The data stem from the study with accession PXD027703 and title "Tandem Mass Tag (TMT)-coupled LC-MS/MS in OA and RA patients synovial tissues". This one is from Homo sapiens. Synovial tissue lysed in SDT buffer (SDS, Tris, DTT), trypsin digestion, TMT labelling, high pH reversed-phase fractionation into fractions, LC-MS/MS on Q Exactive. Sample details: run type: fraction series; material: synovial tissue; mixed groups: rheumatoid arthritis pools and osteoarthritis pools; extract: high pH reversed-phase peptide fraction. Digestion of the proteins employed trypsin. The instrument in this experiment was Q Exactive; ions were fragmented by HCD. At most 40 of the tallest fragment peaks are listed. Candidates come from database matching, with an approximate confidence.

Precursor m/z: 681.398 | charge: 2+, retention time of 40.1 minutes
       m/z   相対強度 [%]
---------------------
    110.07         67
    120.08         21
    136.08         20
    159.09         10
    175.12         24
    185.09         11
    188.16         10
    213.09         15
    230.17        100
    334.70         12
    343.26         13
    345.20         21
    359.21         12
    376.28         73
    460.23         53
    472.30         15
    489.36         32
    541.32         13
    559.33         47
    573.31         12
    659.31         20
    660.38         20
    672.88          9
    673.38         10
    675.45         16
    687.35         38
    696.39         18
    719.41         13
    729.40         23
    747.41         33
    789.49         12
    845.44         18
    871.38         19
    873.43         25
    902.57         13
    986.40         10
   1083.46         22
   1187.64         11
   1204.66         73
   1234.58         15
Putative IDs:
1. [TMT6plex]-DDLNWLK[TMT6plex], very strong
Matched intensity: 44%
Bond coverage: 6 of 6
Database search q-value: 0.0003
Protein match: Nebulin (NEB, P20929)
Taxon: Homo sapiens
Order not fixed by the main ion series: none
Assignments: immonium W 159.09, intact tag 230.17, b1 345.20, y1 376.28, b2 460.23, y2 489.36, b3 573.31, parent-NH3++ 672.88, parent-NH3++ 13C 673.38, y3 675.45, b4 687.35, y4 789.49, a5 845.44, b5 873.43, y5 902.57